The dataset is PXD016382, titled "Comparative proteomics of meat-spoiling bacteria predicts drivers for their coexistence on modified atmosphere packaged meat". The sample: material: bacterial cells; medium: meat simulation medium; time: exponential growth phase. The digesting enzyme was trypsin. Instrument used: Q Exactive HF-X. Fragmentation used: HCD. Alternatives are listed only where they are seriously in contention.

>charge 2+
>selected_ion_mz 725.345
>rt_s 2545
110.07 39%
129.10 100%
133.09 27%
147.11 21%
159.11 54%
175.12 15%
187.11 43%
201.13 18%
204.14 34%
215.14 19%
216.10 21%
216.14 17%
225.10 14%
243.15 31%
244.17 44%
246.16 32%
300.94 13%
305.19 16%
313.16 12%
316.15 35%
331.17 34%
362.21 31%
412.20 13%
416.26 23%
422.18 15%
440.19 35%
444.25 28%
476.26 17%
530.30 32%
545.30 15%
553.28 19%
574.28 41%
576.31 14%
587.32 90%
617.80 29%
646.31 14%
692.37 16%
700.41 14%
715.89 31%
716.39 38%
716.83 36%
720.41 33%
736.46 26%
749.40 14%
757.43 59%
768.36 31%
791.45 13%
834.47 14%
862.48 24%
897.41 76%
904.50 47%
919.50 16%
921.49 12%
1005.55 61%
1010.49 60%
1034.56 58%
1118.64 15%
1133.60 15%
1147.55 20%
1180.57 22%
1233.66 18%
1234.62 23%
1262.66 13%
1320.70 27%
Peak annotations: immonium H at 110.07, y_1 at 175.12, b_2 at 216.10, y_2 at 246.16, a_4 at 412.20, b_4-H2O at 422.18, b_4 at 440.19, y_4 at 476.26, b_5 at 553.28, y_9++ at 574.28, y_10++ at 617.80, parent-NH3++ at 716.83, y_6 at 768.36, y_7 at 897.41, y_8 at 1010.49, y_9 at 1147.55
ID: NTSHIEYETEAR
P(correct): 99%
Mods: none | Chemical formula: C60H92N18O24 | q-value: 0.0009 | Observed mass: 1448.675 Da | Termini: one end was not made by the enzyme | Residues the ladder does not order: N1-T2, Y7-E8, T9-E10